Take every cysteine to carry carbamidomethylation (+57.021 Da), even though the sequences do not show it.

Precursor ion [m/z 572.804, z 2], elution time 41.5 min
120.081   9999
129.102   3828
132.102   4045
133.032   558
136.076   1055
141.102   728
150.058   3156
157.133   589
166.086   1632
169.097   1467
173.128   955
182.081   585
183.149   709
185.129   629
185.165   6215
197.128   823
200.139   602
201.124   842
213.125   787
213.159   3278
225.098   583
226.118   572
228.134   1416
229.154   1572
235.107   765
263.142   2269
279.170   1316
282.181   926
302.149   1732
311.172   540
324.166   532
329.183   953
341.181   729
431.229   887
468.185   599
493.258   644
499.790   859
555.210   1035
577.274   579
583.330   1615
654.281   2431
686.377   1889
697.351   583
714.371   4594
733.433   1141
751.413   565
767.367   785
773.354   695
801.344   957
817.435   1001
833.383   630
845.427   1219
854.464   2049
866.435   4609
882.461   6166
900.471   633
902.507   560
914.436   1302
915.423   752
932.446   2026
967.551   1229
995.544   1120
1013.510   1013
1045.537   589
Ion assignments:
  120.081 imm. F
  132.102 y(1)
  185.165 a(2)
  213.159 b(2)
  279.170 y(2)
  324.166 int. VSH
  468.185 int. HSQD
  751.413 b(7)
  833.383 y(7)
  866.435 b(8)
  914.436 y(8)-H2O
  915.423 y(8)-NH3
  932.446 y(8)
  1013.510 b(9)
  1045.537 y(9)
Match: VLVSHSQDFL
Probability correct: 99%
PTMs: none; Molecular formula: C52H81N13O16; Monoisotopic mass: 1143.5924 Da; Intensity explained: 37%; Protein match: ATP-binding cassette sub-family F member 2 (ABCF2, Q9UG63); Precursor neutral mass: 1143.593 Da

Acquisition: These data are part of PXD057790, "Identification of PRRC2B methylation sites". The sample was taken from Homo sapiens. Recorded for this sample: strain: HEK 293T; extract: chymotrypsin digest. Proteolytic enzyme: chymotrypsin. Spectra were acquired by HCD fragmentation; the instrument was Q Exactive.